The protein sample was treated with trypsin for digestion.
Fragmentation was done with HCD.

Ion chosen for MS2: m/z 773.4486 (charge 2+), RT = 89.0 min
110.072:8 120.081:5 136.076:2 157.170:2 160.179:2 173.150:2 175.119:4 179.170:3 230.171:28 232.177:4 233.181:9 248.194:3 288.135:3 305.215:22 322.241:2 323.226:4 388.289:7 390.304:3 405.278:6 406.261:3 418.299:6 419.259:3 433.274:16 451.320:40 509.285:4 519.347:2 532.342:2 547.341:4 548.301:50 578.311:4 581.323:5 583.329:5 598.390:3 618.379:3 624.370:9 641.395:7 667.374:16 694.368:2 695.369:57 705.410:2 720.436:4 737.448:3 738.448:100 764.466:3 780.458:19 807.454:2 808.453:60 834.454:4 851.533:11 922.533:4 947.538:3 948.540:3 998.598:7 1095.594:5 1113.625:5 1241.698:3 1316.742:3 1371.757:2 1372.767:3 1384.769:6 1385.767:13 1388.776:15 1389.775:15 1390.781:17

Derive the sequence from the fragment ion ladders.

Since the precursor at m/z 773.4486 has charge 2+, its neutral mass is 1544.883 Da.

Stepping through the y ions from the C-terminus, beginning from water plus a proton (19.018):
y1 451.320: +432.302 = K(+304.21)
y2 641.395: +190.075 = W(+3.99)
y3 738.448: +97.053 = P
y4 851.533: +113.085 = L/I
y5 998.598: +147.065 = F
y6 1113.625: +115.027 = D
Between the last y ion and the whole peptide (MH+): 432.26 = Q with the terminal +304.21

b series from the N-terminal end, starting value H+ (1.007):
b1 433.274: +432.267 = Q with the terminal +304.21
b2 548.301: +115.027 = D
b3 695.369: +147.068 = F
b4 808.453: +113.084 = L/I
Subtracting water and the last b ion from MH+: 719.43 = an unassigned stretch

Calculated mass 1544.885 Da; matched peptide (tmtpro)-QDFLPW(kyn)K(tmtpro). Telling L from I takes more than these masses.

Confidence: high
Matched peaks: 451.320 -> y1, 641.395 -> y2, 738.448 -> y3, 851.533 -> y4, 998.598 -> y5, 1113.625 -> y6, 433.274 -> b1, 548.301 -> b2, 695.369 -> b3, 808.453 -> b4, 624.370 -> y2-17, 720.436 -> y3-18, 405.278 -> a1, 667.374 -> a3, 780.458 -> a4, 288.135 -> internal-PW(kyn), 120.081 -> imm. F, 305.215 -> whole tag